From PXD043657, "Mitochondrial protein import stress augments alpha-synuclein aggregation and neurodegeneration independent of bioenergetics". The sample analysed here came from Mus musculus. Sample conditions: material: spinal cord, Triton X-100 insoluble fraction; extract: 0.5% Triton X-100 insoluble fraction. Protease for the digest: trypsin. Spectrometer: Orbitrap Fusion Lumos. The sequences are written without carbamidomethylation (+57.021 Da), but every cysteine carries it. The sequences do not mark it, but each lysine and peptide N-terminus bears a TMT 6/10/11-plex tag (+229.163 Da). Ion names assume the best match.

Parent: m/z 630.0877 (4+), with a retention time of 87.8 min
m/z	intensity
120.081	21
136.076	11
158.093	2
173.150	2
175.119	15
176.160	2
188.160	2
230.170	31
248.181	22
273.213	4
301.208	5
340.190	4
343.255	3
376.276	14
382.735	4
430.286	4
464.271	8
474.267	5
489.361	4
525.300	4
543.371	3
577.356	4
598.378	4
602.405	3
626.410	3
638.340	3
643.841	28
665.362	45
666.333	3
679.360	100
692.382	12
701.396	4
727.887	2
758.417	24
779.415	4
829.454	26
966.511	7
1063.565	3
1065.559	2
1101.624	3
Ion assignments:
120.08  immonium F
136.08  immonium Y
158.09  y1-17
175.12  y1
230.17  whole tag
273.21  a1
301.21  b1
464.27  b2
474.27  y4
577.36  b3
643.84  b9^2
679.36  b10^2
692.38  b4
701.40  y7
727.89  b11^2
758.42  y8
779.42  b5
829.45  y9
966.51  y10
1063.57  y11
1065.56  b7-17
Sequences that fit: {"AYIDSFRFGAPPHAGGGIGLER": "99%"}
PTMs: only the fixed ones
Elemental formula: C112[13C]4H174N31[15N]O31
Theoretical neutral mass: 2516.3127 Da
Matched intensity: 71%
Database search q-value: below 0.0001
Protein: Aspartate--tRNA ligase, cytoplasmic (Dars1, Q922B2)
Position in protein: 454-475
Species: Mus musculus
Order taken from the database: F6-G9, G16-I18, G19-E21